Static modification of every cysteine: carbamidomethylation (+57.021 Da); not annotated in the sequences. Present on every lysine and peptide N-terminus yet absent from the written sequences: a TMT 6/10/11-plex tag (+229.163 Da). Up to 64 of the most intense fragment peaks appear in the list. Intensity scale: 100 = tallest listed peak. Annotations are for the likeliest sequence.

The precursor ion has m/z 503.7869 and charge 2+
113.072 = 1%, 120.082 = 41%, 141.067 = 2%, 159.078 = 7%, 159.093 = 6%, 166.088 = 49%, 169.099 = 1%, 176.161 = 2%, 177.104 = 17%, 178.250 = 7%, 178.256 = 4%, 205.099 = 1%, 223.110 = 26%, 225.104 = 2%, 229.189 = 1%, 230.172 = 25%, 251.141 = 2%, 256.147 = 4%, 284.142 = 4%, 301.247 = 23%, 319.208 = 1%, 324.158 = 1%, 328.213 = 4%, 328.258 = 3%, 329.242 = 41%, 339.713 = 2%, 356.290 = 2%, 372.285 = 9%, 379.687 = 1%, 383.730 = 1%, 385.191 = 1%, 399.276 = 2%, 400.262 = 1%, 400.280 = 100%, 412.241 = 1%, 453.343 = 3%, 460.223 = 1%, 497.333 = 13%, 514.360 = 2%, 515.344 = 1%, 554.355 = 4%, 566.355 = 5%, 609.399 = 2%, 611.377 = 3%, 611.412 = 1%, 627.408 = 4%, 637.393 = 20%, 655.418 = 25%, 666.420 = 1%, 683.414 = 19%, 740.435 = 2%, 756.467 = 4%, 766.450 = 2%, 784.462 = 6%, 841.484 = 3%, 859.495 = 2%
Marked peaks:
- y1 +F, 166.088
- y2 +G, 223.110
- y3 +T, 324.158
- b1 +V, 329.242
- b2 +A, 400.280
- b3 +P, 497.333
- b4 +W, 683.414
- b5 +T, 784.462
- b6 +G, 841.484
- y2-H2O, 205.099
- b5-H2O, 766.450
- a1, 301.247
- a2, 372.285
- a4, 655.418
- a5, 756.467
- int. TG-H2O, 141.067
- int. TG, 159.078
- int. AP, 169.099
- int. PW-CO, 256.147
- int. PW, 284.142
- int. PWT, 385.191
- Imm-F, 120.082
- Imm-W, 159.093
- whole tag, 230.172
Suggested sequence: VAPWTGF
Confidence: confident
Modifications: only the fixed ones | Formula: C47[13C]4H72N9[15N]O11 | Matched intensity: 80% | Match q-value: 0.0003 | Protein: CO-methylating acetyl-CoA synthase (Dhaf_2797, B8FXA2) | Organism: Desulfitobacterium hafniense | Termini: one end was not made by the enzyme

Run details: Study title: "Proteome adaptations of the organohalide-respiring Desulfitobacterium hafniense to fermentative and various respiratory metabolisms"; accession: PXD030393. The sample comes from Desulfitobacterium hafniense DCB-2. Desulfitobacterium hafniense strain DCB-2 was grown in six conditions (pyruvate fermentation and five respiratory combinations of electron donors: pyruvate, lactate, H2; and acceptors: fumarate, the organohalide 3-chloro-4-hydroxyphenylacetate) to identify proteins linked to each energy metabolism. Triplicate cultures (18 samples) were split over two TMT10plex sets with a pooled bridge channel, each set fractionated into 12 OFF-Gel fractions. Recorded for this sample: strain: DCB-2; material: cells; extract: OFF-Gel peptide fraction; fraction: 05. Peptides were generated by digestion with trypsin. MS instrument: Orbitrap Fusion Lumos | fragmentation: HCD.